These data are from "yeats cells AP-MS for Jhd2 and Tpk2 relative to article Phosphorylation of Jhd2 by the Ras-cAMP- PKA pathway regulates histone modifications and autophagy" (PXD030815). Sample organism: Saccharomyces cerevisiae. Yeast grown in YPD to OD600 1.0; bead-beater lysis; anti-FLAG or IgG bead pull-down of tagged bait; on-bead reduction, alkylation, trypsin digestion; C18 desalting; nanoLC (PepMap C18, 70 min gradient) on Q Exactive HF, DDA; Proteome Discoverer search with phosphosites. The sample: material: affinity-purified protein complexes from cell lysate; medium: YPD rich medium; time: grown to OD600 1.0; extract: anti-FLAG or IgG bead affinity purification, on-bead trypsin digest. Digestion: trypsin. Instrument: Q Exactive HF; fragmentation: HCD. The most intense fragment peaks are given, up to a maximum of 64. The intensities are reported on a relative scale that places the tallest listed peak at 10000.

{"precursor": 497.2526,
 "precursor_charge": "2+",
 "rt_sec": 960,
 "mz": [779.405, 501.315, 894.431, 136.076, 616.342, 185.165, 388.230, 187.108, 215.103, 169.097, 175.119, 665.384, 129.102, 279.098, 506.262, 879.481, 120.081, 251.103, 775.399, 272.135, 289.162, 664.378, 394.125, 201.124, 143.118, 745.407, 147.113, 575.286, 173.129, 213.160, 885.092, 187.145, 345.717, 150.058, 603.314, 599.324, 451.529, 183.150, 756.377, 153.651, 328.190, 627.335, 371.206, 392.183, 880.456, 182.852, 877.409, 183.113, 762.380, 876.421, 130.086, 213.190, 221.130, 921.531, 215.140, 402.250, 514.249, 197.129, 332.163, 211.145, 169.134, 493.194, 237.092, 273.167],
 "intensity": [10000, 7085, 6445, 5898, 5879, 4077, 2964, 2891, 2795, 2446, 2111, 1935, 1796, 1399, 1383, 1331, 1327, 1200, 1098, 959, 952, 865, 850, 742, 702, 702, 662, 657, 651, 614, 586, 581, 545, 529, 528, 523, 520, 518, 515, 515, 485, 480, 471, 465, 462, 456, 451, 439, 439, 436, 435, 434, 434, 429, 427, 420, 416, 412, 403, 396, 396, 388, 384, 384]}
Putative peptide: VDYDIVNR (confidence 0.99)
Modifications: none; Chemical formula: C43H68N12O15; Monoisotopic mass: 992.4927 Da; Precursor error: -2.1 ppm; Intensity explained: 67%; Source protein: Malate dehydrogenase, cytoplasmic (MDH2, P22133); Position in protein: 335-342; Organism: Saccharomyces cerevisiae; Neutral mass: 992.491 Da
Peak assignments: immonium Y at 136.076, y1 at 175.119, int. IV-CO at 185.165, a2 at 187.108, int. IV at 213.160, b2 at 215.103, int. DY-CO at 251.103, y2-NH3 at 272.135, int. DY at 279.098, y2 at 289.162, y3-NH3 at 371.206, y3 at 388.230, int. YDI at 392.183, int. DYD at 394.125, b4 at 493.194, y4 at 501.315, y5 at 616.342, y6-NH3 at 762.380, y6 at 779.405, y7-H2O at 876.421, y7-NH3 at 877.409, y7 at 894.431